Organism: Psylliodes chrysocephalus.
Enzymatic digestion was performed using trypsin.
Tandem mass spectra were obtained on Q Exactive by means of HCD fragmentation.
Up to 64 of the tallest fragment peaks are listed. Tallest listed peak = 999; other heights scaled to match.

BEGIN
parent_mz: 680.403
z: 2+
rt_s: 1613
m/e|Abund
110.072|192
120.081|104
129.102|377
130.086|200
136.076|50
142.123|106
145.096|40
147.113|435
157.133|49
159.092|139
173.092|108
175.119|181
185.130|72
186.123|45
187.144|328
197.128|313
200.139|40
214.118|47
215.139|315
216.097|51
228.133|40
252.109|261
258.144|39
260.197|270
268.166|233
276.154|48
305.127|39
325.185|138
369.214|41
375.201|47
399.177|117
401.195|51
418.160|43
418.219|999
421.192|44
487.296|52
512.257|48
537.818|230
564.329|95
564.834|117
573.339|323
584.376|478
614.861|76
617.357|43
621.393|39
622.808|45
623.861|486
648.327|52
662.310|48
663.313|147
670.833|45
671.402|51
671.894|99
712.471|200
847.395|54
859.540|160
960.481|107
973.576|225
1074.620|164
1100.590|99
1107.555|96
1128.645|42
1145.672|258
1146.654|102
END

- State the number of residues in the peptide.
  12 residues.

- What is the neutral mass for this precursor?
  M = (m/z − 1.00728) × 2 = 1358.791 Da.

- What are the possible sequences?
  {"ITATNFKPQVIK": "99%"}

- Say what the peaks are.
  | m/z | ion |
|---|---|
| 147.113 | y1 |
| 260.197 | y2 |
| 584.376 | y5 |
| 712.471 | y6 |
| 859.540 | y7 |
| 973.576 | y8 |
| 487.296 | y8^2 |
| 1074.620 | y9 |
| 537.818 | y9^2 |
| 1145.672 | y10 |
| 573.339 | y10^2 |
| 623.861 | y11^2 |
| 215.139 | b2 |
| 129.102 | y1-H2O |
| 130.086 | y1-NH3 |
| 1128.645 | y10-NH3 |
| 564.329 | y10-H2O^2 |
| 614.861 | y11-H2O^2 |
| 197.128 | b2-H2O |
| 268.166 | b3-H2O |
| 369.214 | b4-H2O |
| 187.144 | a2 |
| 671.402 | precursor-H2O^2 |
| 671.894 | precursor-NH3^2 |
| 145.096 | int. TA-CO |
| 173.092 | int. TA |
| 200.139 | int. QV-CO |
| 216.097 | int. TN |
| 228.133 | int. QV |
| 325.185 | int. PQV |
| 120.081 | immonium F |
| 564.834 | y10-H2O^2 isotope |

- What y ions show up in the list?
  y1, y2, y5, y6, y7, y8, y9, y10 and y11.

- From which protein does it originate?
  CN hydrolase domain-containing protein (PSYICH_LOCUS4719, A0A9P0G8M2), residues 373 to 384.